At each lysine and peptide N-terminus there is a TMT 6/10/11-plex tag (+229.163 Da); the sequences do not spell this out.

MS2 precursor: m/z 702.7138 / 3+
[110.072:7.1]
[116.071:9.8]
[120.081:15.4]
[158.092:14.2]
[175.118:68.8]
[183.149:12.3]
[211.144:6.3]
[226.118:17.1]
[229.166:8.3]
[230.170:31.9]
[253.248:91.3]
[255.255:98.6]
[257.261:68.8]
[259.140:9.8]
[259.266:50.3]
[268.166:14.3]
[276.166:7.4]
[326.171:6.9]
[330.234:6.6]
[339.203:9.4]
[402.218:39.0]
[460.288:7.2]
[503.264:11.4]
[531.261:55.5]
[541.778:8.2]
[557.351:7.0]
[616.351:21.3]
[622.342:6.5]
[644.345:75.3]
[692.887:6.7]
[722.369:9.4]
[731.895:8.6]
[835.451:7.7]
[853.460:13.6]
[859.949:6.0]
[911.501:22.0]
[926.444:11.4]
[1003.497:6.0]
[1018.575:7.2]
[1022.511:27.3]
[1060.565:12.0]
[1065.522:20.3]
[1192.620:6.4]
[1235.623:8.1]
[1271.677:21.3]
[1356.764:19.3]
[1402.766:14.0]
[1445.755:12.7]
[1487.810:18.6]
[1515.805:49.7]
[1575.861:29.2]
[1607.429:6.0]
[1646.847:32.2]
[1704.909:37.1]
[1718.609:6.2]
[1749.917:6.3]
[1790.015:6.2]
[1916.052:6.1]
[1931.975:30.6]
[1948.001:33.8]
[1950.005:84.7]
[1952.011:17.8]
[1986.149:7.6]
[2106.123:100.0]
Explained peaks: -
Candidate sequences: no peptide assigned
Measured neutral mass: 2105.120 Da

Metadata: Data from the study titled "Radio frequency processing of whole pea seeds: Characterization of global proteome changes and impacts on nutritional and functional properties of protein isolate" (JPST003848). Sample organism: Lathyrus oleraceus subsp. oleraceus. Digestion of the proteins employed trypsin. Measured on Q Exactive.